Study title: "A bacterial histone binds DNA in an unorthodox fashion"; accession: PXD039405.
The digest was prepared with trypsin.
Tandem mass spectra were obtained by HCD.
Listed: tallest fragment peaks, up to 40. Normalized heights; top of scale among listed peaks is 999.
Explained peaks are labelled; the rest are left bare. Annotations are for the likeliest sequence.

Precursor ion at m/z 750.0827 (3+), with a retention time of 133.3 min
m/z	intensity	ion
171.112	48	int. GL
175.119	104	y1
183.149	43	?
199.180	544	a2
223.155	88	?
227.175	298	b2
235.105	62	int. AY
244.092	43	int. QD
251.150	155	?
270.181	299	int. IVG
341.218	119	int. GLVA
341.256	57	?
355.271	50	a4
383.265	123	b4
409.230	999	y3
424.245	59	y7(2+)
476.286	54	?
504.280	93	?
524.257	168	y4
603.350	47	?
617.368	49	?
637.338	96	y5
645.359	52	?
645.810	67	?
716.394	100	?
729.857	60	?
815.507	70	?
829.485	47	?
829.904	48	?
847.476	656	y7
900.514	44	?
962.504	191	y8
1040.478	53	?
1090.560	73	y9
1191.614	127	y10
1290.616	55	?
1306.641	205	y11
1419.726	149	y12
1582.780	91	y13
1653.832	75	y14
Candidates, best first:
#1 IIVGLVAYLDTQDPLLDPHR, 0.99
Molecular formula: C103H166N26O30
Precursor error: -0.0 ppm
Matched intensity: 79%
Bonds covered: 14 of 19
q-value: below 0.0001
Protein's organism: Bdellovibrio bacteriovorus
Observed mass: 2247.226 Da
Stretches of unproven order: V3-G4, L5-V6, P14-L15, P18-H19